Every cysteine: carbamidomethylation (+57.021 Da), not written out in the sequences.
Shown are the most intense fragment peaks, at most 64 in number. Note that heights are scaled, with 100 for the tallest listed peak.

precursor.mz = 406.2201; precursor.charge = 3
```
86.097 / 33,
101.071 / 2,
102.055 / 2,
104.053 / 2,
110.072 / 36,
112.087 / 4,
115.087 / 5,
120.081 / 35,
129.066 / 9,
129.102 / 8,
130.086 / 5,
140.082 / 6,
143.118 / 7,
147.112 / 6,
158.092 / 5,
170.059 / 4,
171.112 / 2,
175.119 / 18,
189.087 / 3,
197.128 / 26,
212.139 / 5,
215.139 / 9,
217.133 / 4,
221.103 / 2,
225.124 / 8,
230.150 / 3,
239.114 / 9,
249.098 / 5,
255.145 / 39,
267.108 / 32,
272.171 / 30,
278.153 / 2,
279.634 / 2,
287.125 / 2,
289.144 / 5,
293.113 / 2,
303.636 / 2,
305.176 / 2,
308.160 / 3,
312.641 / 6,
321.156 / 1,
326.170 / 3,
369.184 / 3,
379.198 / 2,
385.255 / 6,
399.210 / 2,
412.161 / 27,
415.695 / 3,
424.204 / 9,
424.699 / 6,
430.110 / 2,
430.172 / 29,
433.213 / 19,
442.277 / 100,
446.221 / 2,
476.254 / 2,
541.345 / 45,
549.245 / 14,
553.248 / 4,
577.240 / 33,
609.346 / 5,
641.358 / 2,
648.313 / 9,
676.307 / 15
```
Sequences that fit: {"HEYFVVGIPR": "99%"}
Formula: C58H85N15O14; Monoisotopic mass: 1215.6400 Da; Bonds covered: 8 of 9; Protein match: Integrin alpha-2 domain-containing protein (DPMN_058602, A0A9D4C2H5); Protein positions: 153-162; Precursor neutral mass: 1215.638 Da
Peak assignments:
immonium L/I 86.097
immonium E 102.055
immonium H 110.072
immonium R-NH3 112.087
immonium F 120.081
int. GI-CO 143.118
y1-NH3 158.092
int. GI 171.112
y1 175.119
a2 239.114
b2-H2O 249.098
y2-NH3 255.145
b2 267.108
y2 272.171
int. EY 293.113
y3 385.255
b3-H2O 412.161
b3 430.172
y4 442.277
y5 541.345
a4 549.245
b4 577.240
a5 648.313
b5 676.307

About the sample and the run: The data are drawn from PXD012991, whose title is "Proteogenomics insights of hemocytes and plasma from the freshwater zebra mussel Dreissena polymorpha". Source species: Dreissena polymorpha. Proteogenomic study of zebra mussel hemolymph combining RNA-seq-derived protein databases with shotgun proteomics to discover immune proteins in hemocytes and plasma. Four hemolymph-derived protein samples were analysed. Proteolysis was carried out with trypsin. For these measurements the instrument was Q Exactive.